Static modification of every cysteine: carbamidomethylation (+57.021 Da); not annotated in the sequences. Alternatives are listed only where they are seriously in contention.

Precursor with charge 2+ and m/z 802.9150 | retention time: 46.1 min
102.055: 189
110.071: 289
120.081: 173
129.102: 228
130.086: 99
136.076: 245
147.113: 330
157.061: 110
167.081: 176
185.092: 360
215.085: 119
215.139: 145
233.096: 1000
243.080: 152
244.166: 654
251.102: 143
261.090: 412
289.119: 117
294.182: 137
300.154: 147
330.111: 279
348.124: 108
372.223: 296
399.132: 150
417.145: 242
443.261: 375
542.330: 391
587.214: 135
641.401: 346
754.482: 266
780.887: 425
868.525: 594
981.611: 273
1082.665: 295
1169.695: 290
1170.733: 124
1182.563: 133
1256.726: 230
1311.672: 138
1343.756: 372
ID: EMSSSTLNLVVAGAPK isolated at M+1
Estimated probability: 90%
Elemental formula: C68H118N18O24S | Calculated mass: 1602.8287 Da | Backbone bonds with an ion: 13 of 15 | From protein: Polyribonucleotide nucleotidyltransferase 1, mitochondrial (PNPT1, Q8TCS8) | Residues: 208-223
Peaks accounted for: 233.096 is a2; 244.166 is y2; 868.525 is y9; 261.090 is b2; 542.330 is y6; 443.261 is y5; 1343.756 is y14; 641.401 is y7; 147.113 is y1; 372.223 is y4; 1082.665 is y11; 1169.695 is y12; 330.111 is b3-H2O; 981.611 is y10; 754.482 is y8; 417.145 is b4-H2O; 1256.726 is y13; 129.102 is y1-H2O; 102.055 is a1; 243.080 is b2-H2O; 215.139 is internal TL; 348.124 is b3; 130.086 is y1-NH3

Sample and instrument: Sample organism: Homo sapiens. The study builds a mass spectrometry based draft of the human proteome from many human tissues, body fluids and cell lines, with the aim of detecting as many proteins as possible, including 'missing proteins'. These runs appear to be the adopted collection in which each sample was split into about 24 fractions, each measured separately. The sample was digested using trypsin. MS/MS fragmentation: HCD.